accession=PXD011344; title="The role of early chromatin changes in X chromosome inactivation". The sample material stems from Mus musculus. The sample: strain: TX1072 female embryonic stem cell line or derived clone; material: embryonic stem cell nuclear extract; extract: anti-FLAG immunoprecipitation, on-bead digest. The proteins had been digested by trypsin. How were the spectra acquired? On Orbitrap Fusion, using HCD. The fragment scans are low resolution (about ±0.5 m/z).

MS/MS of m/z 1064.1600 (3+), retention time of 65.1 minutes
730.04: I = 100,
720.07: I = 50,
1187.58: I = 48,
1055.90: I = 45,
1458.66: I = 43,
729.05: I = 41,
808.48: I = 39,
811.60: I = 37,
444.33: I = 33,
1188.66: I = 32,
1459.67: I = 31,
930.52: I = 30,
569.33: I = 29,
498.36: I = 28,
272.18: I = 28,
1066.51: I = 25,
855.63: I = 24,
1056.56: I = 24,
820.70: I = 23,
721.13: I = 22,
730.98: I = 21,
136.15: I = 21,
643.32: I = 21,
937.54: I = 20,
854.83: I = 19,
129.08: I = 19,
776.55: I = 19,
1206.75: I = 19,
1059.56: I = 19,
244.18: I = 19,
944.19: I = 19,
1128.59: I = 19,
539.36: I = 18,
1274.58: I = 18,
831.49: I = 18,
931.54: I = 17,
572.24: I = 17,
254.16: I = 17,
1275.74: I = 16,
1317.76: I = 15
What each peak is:
y2 +PK: 244.18
y11: 1187.58
y12 +S: 1274.58
y14 +PS: 1458.66
y14²⁺: 730.04
y15²⁺ +Y: 811.60
b10: 1128.59
b13²⁺ +LQS: 729.05
y1-H2O: 129.08
y20-H2O²⁺: 1066.51
b8-NH3: 937.54
b14-H2O²⁺: 776.55
imm Y: 136.15
y11 iso1: 1188.66
y12 iso1: 1275.74
y14 iso1: 1459.67
Candidate: KSFEFEDASSLQSLYPSSPTENGTESQPK
Assignment confidence: 90%
Modifications: none | Formula: C138H208N34O53 | Bonds covered: 7 of 28 | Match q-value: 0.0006 | Source protein: DENN domain-containing protein 2B (Dennd2b, Q924W7) | Protein's organism: Mus musculus | Observed mass: 3189.458 Da